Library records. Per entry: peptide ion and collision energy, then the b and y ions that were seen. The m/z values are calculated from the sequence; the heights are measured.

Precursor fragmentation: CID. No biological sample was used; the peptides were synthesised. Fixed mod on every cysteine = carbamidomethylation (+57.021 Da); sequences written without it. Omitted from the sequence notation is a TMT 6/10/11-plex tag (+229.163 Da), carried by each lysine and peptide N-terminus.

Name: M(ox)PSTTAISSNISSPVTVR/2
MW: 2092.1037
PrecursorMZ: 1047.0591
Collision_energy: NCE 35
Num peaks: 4
377.206 25 b1
745.420 25 y7
1146.611 50 y11
1716.913 100 y17

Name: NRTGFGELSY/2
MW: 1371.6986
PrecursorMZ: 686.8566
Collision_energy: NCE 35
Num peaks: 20
269.113 10 y2
344.213 4 b1
382.197 2 y3
403.230 2 b5++
431.740 5 b6++
496.262 74 b7++
500.314 5 b2
552.804 50 b8++
568.261 2 y5
596.320 100 b9++
601.362 3 b3
658.383 5 b4
772.351 1 y7
805.452 5 b5
862.473 2 b6
873.399 2 y8
991.516 15 b7
1029.500 6 y9
1104.600 7 b8
1191.632 2 b9

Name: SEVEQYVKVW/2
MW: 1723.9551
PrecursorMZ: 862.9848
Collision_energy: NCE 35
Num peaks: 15
317.202 3 b1
446.245 18 b2
545.313 11 b3
661.423 20 y3
674.356 20 b4
711.406 100 b8++
760.492 87 y4
802.414 18 b5
923.555 13 y5
965.478 19 b6
1051.614 12 y6
1064.546 21 b7
1180.656 12 y7
1279.725 8 y8
1408.767 3 y9

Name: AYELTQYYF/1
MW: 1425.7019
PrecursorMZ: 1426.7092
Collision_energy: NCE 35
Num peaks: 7
464.271 4 b2
593.313 23 b3
706.397 22 b4
807.445 22 b5
935.504 63 b6
1098.567 100 b7
1261.630 80 b8

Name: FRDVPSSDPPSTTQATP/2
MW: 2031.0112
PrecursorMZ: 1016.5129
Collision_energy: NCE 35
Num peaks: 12
567.293 1 b8++
648.367 9 b3
747.435 4 b4
802.394 1 y8
828.397 2 y16++
872.939 5 b14++
899.447 67 y9
908.457 12 b15++
958.981 34 b16++
1133.579 100 b8
1285.591 2 y13
1384.659 3 y14

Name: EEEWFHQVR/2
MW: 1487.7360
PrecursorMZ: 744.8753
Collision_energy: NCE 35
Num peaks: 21
274.187 5 y2
343.690 3 y5++
359.213 34 b1
402.246 11 y3
436.730 5 y6++
488.255 48 b2
539.305 32 y4
544.256 44 b6++
565.773 2 y8++
608.285 100 b7++
617.298 67 b3
657.819 49 b8++
686.373 30 y5
803.377 34 b4
872.453 62 y6
950.446 41 b5
1001.495 52 y7
1087.505 21 b6
1130.538 31 y8
1215.563 21 b7
1314.632 30 b8

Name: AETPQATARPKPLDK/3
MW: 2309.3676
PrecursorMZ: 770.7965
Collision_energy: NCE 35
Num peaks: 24
301.207 4 b1
376.276 30 y1
430.250 11 b2
491.303 1 y2
531.298 10 b3
578.320 11 b9++
656.429 2 y7++
691.948 2 y8++
701.440 7 y4
742.472 3 y9++
756.409 16 b5
777.990 2 y10++
805.475 3 b11++
827.446 2 b6
842.020 1 y11++
854.001 2 b12++
890.546 17 y12++
910.543 4 b13++
941.070 21 y13++
968.057 100 b14++
999.531 2 b8
1005.591 7 y14++
1155.750 8 y6
1780.084 1 y12